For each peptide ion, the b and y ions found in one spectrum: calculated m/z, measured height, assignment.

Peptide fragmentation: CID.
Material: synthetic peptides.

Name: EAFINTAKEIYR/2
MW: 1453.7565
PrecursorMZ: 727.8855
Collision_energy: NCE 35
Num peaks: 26
338.182 8 y2
348.155 16 b3
390.224 2 y6^2
438.235 1 b8^2
440.748 2 y7^2
451.266 19 y3
461.239 3 b4
497.769 20 y8^2
554.311 23 y9^2
575.282 2 b5
580.309 31 y4
627.846 83 y10^2
640.830 7 b11^2
663.364 22 y11^2
676.330 2 b6
708.404 30 y5
747.367 2 b7
779.441 38 y6
875.462 1 b8
880.489 48 y7
994.532 100 y8
1004.505 8 b9
1107.616 22 y9
1117.589 5 b10
1254.684 4 y10
1280.652 4 b11

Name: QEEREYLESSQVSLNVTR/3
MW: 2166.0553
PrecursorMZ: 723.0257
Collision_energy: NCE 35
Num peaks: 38
258.108 2 b2
272.130 8 b4^2
276.167 10 y2
375.235 6 y3
394.735 1 y7^2
458.764 3 y8^2
474.725 2 b7^2
489.278 30 y4
502.280 3 y9^2
539.246 7 b8^2
545.796 3 y10^2
582.762 10 b9^2
602.362 23 y5
610.318 7 y11^2
626.278 6 b10^2
666.859 2 y12^2
672.295 14 b5
689.394 100 y6
690.307 78 b11^2
739.842 49 b12^2
783.358 17 b13^2
788.462 46 y7
812.912 3 y14^2
835.358 4 b6
839.900 12 b14^2
896.921 6 b15^2
916.521 13 y8
946.455 24 b16^2
948.442 7 b7
955.484 1 y16^2
996.979 18 b17^2
1003.553 7 y9
1077.485 9 b8
1090.585 5 y10
1164.517 3 b9
1219.628 2 y11
1251.549 2 b10
1379.607 1 b11

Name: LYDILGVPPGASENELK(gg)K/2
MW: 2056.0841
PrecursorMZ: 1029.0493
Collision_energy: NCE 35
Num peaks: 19
392.182 2 b3
502.335 1 y3
505.266 2 b4
593.807 1 y10^2
618.350 2 b5
642.333 5 y11^2
675.371 4 b6
774.440 28 b7
776.920 1 y14^2
833.462 1 y15^2
890.976 2 y16^2
955.997 2 b17^2
961.495 1 y7
972.507 3 y17^2
1089.553 3 y9
1186.606 2 y10
1283.659 100 y11
1382.727 2 y12
1439.749 5 y13

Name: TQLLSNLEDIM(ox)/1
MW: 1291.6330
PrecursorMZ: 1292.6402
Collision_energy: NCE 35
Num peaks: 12
456.282 2 b4
523.207 2 y4
636.291 4 y5
657.357 3 b6
750.334 6 y6
770.441 12 b7
837.366 12 y7
899.483 15 b8
950.450 13 y8
1014.510 44 b9
1063.534 13 y9
1127.594 100 b10

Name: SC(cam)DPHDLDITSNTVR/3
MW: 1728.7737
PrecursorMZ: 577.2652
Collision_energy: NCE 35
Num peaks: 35
175.119 3 y1
248.070 9 b2
274.187 3 y2
288.659 2 y5^2
299.108 1 b5^2
339.182 13 y6^2
356.621 3 b6^2
363.097 23 b3
375.235 9 y3
395.725 6 y7^2
413.163 5 b7^2
470.677 18 b8^2
489.278 25 y4
509.780 4 y9^2
527.219 25 b9^2
567.293 4 y10^2
597.209 3 b5
621.259 10 b11^2
635.823 10 y11^2
677.358 66 y6
678.280 25 b12^2
684.349 100 y12^2
712.236 3 b6
728.804 5 b13^2
741.863 45 y13^2
778.338 4 b14^2
790.442 10 y7
821.878 3 y14^2
825.320 4 b7
905.469 6 y8
940.346 20 b8
1018.553 1 y9
1053.431 14 b9
1133.580 1 y10
1154.478 1 b10

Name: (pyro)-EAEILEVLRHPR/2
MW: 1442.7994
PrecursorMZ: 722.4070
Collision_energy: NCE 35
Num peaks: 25
272.172 23 y2
312.119 11 b3
389.246 37 y6^2
409.231 32 y3
425.203 38 b4
453.767 4 y7^2
510.309 10 y8^2
518.295 9 b9^2
538.287 24 b5
565.332 6 y4
566.851 100 y9^2
586.825 21 b10^2
631.372 5 y10^2
635.351 5 b11^2
666.891 2 y11^2
667.330 20 b6
678.416 7 y5
766.398 7 b7
777.484 6 y6
879.482 3 b8
906.527 4 y7
1019.611 6 y8
1035.583 47 b9
1172.642 45 b10
1269.695 5 b11